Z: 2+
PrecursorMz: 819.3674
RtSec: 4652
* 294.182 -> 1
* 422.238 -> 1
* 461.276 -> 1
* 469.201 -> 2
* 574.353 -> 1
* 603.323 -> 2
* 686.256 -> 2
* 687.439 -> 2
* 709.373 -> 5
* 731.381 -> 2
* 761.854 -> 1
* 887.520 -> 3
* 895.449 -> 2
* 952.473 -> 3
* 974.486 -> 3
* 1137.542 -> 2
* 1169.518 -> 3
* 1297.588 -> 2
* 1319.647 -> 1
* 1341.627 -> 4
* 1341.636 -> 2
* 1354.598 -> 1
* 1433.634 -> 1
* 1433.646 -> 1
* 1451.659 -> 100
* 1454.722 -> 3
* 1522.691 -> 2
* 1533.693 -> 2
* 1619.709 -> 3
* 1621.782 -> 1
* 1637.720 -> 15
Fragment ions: y2 294.182, y6 709.373, y7 895.449, y8 952.473, y10 1169.518, y12 1297.588, y13 1354.598, y14 1451.659, y15 1522.691, y15++ 761.854, b6 469.201, b8 686.256, parent 1637.720
Rank 1: DAPGGAGC[Carbamidomethyl]GWGNMLFK
Match confidence: near certain, 99%
Runners-up: none
Chemical formula: C71H104N20O21S2; Monoisotopic mass: 1636.7126 Da; Mass error: +4.6 ppm; Matched intensity: 80%; Bond coverage: 9 of 15; Precursor neutral mass: 1636.720 Da

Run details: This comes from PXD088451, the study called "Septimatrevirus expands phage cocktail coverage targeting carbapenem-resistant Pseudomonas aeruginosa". Proteolysis was carried out with trypsin. These spectra were measured on timsTOF HT.